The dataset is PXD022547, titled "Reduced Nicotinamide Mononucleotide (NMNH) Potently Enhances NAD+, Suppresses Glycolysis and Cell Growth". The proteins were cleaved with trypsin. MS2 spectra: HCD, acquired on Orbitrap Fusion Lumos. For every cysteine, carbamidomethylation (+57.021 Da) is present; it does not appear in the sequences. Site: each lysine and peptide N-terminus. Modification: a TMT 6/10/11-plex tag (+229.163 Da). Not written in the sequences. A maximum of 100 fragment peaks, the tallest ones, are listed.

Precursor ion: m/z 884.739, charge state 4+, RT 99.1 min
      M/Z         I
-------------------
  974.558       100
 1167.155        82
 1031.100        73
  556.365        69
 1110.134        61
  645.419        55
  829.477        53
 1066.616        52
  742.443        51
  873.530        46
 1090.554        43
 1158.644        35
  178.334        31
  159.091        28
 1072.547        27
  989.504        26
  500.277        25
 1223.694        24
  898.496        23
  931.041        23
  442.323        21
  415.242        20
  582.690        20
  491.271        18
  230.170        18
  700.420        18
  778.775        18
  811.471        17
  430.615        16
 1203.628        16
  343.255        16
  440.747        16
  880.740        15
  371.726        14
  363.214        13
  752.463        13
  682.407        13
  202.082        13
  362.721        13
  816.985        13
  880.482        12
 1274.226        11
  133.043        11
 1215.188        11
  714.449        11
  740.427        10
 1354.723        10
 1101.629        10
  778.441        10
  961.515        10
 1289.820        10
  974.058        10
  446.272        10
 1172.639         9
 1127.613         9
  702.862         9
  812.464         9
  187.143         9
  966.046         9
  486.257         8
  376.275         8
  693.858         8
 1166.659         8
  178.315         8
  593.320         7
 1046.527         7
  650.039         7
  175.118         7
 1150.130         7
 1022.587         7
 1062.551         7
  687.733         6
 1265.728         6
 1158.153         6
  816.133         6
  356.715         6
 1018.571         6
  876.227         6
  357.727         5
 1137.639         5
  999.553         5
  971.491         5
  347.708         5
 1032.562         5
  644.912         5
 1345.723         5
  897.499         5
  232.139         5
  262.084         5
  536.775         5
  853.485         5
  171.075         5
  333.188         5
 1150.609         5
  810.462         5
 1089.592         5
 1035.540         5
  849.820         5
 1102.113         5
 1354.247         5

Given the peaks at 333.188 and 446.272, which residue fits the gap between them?
Gap 113.084: leucine or isoleucine (L/I), residue mass 113.084.

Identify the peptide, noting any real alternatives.
LVNWSCTLNSAISDIEVDKKELTGR
Posterior probability: 0.99

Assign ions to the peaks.
133.043 (imm. C(cam)), 159.091 (imm. W), 175.118 (y(1)), 202.082 (int. NS), 230.170 (whole tag), 232.139 (y(2)), 262.084 (int. CT), 333.188 (y(3)), 343.255 (b(1)), 430.615 (y(7) 3+), 442.323 (b(2)), 446.272 (y(4)), 556.365 (b(3)), 582.690 (y(11) 3+), 645.419 (y(7) 2+), 650.039 (y(13) 3+), 687.733 (y(14) 3+), 714.449 (a(4)), 740.427 (y(16) 3+), 742.443 (b(4)), 752.463 (y(9) 2+), 778.441 (y(17) 3+), 778.775 (y(17) 3+ isotope), 811.471 (b(5)-H2O), 816.133 (y(18) 3+), 816.985 (y(10) 2+), 829.477 (b(5)), 849.820 (y(19) 3+), 873.530 (y(11) 2+), 880.482 (precursor-NH3 4+), 880.740 (precursor-NH3 4+ isotope), 931.041 (y(12) 2+), 961.515 (a(6)), 966.046 (y(13)-NH3 2+), 971.491 (b(6)-H2O), 974.558 (y(13) 2+), 989.504 (b(6)), 1022.587 (y(14)-NH3 2+), 1031.100 (y(14) 2+), 1066.616 (y(15) 2+), 1072.547 (b(7)-H2O), 1090.554 (b(7)), 1101.629 (y(16)-NH3 2+), 1110.134 (y(16) 2+), 1158.153 (y(17)-H2O 2+), 1158.644 (y(17)-NH3 2+), 1167.155 (y(17) 2+), 1203.628 (b(8)), 1215.188 (y(18)-NH3 2+), 1223.694 (y(18) 2+), 1274.226 (y(19) 2+), 1289.820 (y(7)), 1345.723 (y(20)-NH3 2+), 1354.247 (y(20) 2+)

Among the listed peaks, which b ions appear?
b1, b2, b3, b4, b5, b6, b7 and b8.

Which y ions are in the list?
y1, y2, y3, y4, y7, y9, y10, y11, y12, y13, y14, y15, y16, y17, y18, y19 and y20.

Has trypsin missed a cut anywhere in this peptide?
The enzyme failed to cut after K19 and K20, giving a count of 2.